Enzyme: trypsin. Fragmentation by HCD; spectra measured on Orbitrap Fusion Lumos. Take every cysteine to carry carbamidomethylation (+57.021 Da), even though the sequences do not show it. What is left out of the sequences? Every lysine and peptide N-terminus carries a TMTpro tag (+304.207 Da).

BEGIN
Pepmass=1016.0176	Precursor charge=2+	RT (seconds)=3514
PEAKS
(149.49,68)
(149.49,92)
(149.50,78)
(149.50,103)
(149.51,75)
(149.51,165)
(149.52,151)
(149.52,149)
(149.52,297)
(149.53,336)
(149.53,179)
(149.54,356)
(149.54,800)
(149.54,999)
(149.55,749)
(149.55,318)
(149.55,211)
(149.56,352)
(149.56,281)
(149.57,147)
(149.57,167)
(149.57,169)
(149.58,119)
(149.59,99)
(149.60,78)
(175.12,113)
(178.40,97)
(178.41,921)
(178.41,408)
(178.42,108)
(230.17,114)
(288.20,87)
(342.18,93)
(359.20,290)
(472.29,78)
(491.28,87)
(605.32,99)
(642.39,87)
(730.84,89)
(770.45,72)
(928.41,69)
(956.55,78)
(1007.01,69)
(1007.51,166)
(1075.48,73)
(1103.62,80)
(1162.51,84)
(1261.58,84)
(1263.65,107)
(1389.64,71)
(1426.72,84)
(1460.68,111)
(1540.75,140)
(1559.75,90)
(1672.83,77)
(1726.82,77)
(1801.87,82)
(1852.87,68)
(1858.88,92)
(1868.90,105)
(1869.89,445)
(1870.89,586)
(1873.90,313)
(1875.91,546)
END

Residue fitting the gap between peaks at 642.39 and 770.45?
The distance between the peaks is 128.06, which fits the residue mass of glutamine (Q), 128.06.

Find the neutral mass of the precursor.
First m/z − 1.00728, then × 2: 2030.021 Da.

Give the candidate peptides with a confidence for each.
{"GENYCFSVQAVIPSR": 0.99}

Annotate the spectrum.
* 175.12 = y1
* 342.18 = y3-NH3
* 359.20 = y3
* 472.29 = y4
* 491.28 = b2
* 605.32 = b3
* 642.39 = y6
* 770.45 = y7
* 928.41 = b5
* 956.55 = y9
* 1007.01 = p-H2O 2+
* 1007.51 = p-NH3 2+
* 1075.48 = b6
* 1103.62 = y10
* 1162.51 = b7
* 1261.58 = b8
* 1263.65 = y11
* 1389.64 = b9
* 1426.72 = y12
* 1460.68 = b10
* 1540.75 = y13
* 1559.75 = b11
* 1672.83 = b12

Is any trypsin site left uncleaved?
Count: 0.